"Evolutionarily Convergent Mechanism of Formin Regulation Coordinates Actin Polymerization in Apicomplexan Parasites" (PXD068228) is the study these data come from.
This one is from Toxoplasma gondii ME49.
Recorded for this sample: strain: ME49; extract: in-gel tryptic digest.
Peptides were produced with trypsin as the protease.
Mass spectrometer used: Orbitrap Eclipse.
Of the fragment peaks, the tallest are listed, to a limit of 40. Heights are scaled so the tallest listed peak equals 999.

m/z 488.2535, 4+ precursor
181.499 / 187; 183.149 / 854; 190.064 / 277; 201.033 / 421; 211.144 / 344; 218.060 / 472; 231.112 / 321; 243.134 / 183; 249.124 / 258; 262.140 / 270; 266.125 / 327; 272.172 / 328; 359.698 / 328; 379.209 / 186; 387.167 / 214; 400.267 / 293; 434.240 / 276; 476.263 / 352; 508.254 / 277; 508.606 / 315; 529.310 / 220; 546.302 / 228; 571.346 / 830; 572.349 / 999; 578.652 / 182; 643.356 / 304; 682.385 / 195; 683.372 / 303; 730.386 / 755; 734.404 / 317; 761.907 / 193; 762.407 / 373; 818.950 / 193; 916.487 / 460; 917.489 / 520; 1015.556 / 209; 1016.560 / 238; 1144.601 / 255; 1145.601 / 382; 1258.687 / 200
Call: GC[Carbamidomethyl]PIAGHIEVSVSNEKPR
Assignment confidence: 99%
Other contenders: none in contention
Chemical formula: C82H136N26O27S | Calculated monoisotopic mass: 1948.9789 Da | Mass error: +3.1 ppm | Intensity explained: 39%
Explained peaks:
190.064  a2+
218.060  b2+
266.125  AGH internal
272.172  y2+
379.209  IAGH internal
400.267  y3+
476.263  PIAGH internal
529.310  y4+
643.356  y5+
730.386  y6+
761.907  y14++
916.487  y8+
917.489  y8+ 13C
1015.556  y9+
1016.560  y9+ 13C
1144.601  y10+